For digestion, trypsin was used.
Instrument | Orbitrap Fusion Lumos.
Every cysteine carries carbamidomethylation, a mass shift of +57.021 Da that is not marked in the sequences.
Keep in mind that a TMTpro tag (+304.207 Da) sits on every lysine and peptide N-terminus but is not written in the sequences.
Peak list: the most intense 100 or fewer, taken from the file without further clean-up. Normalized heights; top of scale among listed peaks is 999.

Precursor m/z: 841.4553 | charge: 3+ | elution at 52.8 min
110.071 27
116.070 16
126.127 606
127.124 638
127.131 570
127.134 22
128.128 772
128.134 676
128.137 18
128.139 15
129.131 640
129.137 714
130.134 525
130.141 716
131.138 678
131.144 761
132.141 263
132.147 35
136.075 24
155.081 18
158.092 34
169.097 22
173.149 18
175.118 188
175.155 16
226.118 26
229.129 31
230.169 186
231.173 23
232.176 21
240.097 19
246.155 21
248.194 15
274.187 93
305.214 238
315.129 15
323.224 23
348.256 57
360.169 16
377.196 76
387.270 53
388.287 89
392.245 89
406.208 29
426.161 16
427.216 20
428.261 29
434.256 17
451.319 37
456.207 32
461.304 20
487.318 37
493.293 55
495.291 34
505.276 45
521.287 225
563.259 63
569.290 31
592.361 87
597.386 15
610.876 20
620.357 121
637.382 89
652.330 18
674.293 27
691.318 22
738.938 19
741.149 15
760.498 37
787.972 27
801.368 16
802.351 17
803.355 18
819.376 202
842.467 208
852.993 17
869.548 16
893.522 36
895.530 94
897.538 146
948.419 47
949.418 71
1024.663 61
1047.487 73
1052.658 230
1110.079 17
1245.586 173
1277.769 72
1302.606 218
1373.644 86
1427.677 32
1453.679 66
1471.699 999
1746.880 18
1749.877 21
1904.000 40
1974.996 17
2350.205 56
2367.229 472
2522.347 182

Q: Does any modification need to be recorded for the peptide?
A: No reportable modification.

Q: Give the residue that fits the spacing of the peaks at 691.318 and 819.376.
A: A residue mass of 128.059, that of glutamine (Q), matches the observed gap of 128.058.

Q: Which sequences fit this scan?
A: SEVKPAGPTVEQQGEMAR (99%)

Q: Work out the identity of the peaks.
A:
128.13 → reporter ion
131.14 → reporter ion
130.14 → reporter ion
129.14 → reporter ion
131.14 → reporter ion
128.13 → reporter ion
129.13 → reporter ion
127.12 → reporter ion
126.13 → reporter ion
127.13 → reporter ion
130.13 → reporter ion
132.14 → reporter ion
305.21 → tag ion
1052.66 → b4+
521.29 → b2+
1302.61 → y12+
819.38 → y7+
175.12 → y1+
2522.35 → parent+
1245.59 → y11+
620.36 → b3+
392.25 → b1+
592.36 → a3+
1373.64 → y13+
377.20 → y3+
1047.49 → y9+
1277.77 → b7+
1453.68 → y14-NH3+
563.26 → y5+
1024.66 → a4+
493.29 → a2+
948.42 → y8+
132.15 → reporter ion
158.09 → y1-NH3+
229.13 → y2-NH3+
787.97 → b10++
674.29 → y6-NH3+
226.12 → int. PAG
691.32 → y6+
127.13 → reporter ion
246.16 → y2+
427.22 → int. PTVE
610.88 → b6++
128.14 → reporter ion
802.35 → y7-NH3+
360.17 → y3-NH3+
801.37 → y7-H2O+
315.13 → int. QGE
128.14 → reporter ion